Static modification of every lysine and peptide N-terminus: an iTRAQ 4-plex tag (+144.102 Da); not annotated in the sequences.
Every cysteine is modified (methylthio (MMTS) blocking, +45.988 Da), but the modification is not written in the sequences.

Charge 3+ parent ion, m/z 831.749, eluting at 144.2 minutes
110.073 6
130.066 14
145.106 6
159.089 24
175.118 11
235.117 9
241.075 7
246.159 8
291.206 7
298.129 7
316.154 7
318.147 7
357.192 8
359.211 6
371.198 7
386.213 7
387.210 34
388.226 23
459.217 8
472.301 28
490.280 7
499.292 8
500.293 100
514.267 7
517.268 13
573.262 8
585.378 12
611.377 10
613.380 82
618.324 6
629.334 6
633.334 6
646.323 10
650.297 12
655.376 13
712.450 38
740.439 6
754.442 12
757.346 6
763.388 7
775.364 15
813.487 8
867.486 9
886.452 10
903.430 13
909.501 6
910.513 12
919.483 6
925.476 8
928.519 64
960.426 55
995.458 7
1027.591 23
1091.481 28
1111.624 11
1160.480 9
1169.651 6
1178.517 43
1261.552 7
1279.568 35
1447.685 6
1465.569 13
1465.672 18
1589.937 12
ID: GANLIVTDVWTSMGQEEEAAAR with an M+1 precursor
Assignment confidence: highly likely
PTMs: only the fixed ones | Calculated monoisotopic mass: 2491.2135 Da | Matched intensity: 68% | Neutral mass: 2492.225 Da (M+1 peak) | Order not fixed by the main ion series: G1-N3
Fragment annotation: 500.293 [b4], 613.380 [b5], 928.519 [b8], 960.426 [y9], 1178.517 [y11], 712.450 [b6], 1279.568 [y12], 387.210 [b3], 472.301 [a4], 1091.481 [y10], 159.089 [imm(W)], 1027.591 [b9], 388.226 [y4], 775.364 [y7], 517.268 [y5], 903.430 [y8], 910.513 [b8-H2O], 175.118 [y1], 646.323 [y6], 1160.480 [y11-H2O], 813.487 [b7], 246.159 [y2], 1261.552 [y12-H2O], 371.198 [y4-NH3], 757.346 [y7-H2O], 359.211 [a3]

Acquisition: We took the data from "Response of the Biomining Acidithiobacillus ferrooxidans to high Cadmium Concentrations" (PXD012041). Sample source (organism): Acidithiobacillus ferrooxidans ATCC 53993. Experimental condition: strain: ATCC 53993; material: cells; itraq mix: control (114), adapted to 100 mM CdSO4 (115), 60 min shock in 75 mM CdSO4 (116). Digestion of the proteins employed trypsin. MS/MS acquired on TripleTOF 5600.